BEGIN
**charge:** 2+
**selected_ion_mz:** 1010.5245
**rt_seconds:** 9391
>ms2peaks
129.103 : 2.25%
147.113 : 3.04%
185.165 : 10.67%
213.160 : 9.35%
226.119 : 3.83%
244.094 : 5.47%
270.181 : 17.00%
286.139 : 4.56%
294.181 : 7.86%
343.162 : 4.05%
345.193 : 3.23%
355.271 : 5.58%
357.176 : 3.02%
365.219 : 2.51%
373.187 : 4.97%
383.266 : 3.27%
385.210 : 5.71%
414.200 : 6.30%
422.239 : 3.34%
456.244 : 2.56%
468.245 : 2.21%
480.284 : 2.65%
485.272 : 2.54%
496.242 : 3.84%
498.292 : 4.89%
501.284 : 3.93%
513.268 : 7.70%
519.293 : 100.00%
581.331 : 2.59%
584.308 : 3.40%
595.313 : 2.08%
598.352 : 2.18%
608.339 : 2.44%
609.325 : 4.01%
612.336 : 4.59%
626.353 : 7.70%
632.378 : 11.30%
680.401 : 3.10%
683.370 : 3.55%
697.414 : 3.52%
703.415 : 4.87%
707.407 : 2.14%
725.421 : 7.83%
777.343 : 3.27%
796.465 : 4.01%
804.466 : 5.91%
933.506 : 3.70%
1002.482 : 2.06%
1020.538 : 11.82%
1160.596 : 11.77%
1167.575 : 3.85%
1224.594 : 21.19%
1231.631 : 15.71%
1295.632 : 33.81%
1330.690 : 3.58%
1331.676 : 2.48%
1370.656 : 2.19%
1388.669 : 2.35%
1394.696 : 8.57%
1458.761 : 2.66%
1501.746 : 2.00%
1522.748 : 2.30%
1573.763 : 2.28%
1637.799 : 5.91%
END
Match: IVGLDQVAGM(+15.99)SETALPGAFK
Chance of being right: 99%
Error: -0.1 ppm
Intensity explained: 87%
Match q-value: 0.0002
From protein: Myosin-9 (MYH9, P14105)
Protein's organism: Gallus gallus
Observed mass: 2019.034 Da
Peaks accounted for: 147.113 (y1), 294.181 (y2), 365.219 (y3), 422.239 (y4), 519.293 (y5), 632.378 (y6), 703.415 (y7), 804.466 (y8), 933.506 (y9), 1020.538 (y10), 1167.575 (y11), 1224.594 (y12), 1295.632 (y13), 1394.696 (y14), 1522.748 (y15), 1637.799 (y16), 213.160 (b2), 270.181 (b3), 383.266 (b4), 498.292 (b5), 626.353 (b6), 725.421 (b7), 796.465 (b8), 1388.669 (b14), 1501.746 (b15), 129.103 (y1-H2O), 1160.596 (y12-CH4SO), 1231.631 (y13-CH4SO), 1458.761 (y15-CH4SO), 480.284 (b5-H2O), 608.339 (b6-H2O), 609.325 (b6-NH3), 707.407 (b7-H2O), 1370.656 (b14-H2O), 185.165 (a2), 355.271 (a4), 598.352 (a6), 226.119 (internal-PGA), 244.094 (internal-DQ), 286.139 (internal-GLD), 343.162 (internal-DQV), 357.176 (internal-LDQ), 373.187 (internal-PGAF), 385.210 (internal-VGLD), 414.200 (internal-GLDQ), 456.244 (internal-LDQV)

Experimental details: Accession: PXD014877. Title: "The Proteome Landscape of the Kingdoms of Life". Enzymatic digestion was performed using trypsin. Measured on Q Exactive (HCD).